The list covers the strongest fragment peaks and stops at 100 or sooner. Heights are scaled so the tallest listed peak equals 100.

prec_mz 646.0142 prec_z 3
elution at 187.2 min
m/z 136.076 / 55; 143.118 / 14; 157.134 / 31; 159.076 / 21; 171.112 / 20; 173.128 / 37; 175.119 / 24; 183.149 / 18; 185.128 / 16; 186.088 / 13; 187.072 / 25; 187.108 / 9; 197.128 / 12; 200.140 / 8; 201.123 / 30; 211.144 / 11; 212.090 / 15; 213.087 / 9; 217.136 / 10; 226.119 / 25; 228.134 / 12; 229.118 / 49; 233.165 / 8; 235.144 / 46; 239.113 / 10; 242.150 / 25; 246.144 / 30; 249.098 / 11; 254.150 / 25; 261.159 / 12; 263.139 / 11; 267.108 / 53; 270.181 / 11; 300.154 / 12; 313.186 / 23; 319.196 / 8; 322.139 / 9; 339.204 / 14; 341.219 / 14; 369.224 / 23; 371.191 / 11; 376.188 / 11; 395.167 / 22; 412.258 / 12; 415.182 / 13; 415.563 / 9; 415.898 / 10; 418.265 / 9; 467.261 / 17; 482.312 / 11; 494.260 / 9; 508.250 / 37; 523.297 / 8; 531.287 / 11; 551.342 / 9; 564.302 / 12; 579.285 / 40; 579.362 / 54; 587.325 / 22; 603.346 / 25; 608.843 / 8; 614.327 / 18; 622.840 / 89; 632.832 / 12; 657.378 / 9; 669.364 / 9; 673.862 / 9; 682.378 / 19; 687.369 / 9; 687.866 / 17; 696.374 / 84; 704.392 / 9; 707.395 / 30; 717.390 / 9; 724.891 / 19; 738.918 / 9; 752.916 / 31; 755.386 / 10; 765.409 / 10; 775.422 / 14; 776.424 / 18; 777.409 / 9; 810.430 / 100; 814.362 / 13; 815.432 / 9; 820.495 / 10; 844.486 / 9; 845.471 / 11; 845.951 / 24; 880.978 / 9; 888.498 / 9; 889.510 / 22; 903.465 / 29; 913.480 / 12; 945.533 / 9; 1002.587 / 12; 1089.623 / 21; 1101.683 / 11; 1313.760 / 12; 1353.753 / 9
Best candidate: HEGAIAKPQLQAFLDANL
Match confidence: 99%
Modified residues: none; Molecular formula: C87H138N24O26; Neutral mass: 1935.021 Da
Fragment matches: 228.134 -> y2-H2O+, 229.118 -> y2-NH3+, 239.113 -> a2+, 242.150 -> internal-GAI, 246.144 -> y2+, 249.098 -> b2-H2O+, 267.108 -> b2+, 300.154 -> y3-NH3+, 313.186 -> internal-LQA, 339.204 -> internal-PQL, 371.191 -> internal-EGAI, 376.188 -> internal-FLD, 395.167 -> b4+, 415.182 -> y4-NH3+, 467.261 -> internal-PQLQ, 508.250 -> b5+, 523.297 -> b10++, 579.285 -> b6+, 587.325 -> b11++, 614.327 -> b12-NH3++, 622.840 -> b12++, 687.369 -> b13-H2O++, 687.866 -> b13-NH3++, 696.374 -> b13++, 752.916 -> b14++, 810.430 -> b15++, 845.951 -> b16++

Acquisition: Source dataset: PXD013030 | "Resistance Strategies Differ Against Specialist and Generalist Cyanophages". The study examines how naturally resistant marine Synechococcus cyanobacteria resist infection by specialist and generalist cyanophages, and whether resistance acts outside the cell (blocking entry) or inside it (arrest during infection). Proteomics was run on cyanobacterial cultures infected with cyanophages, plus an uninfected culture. Experimental condition: organism: Synechococcus; treatment: cyanophage infection. Enzymatic digestion was performed using trypsin. Run on Q Exactive, fragmented with HCD.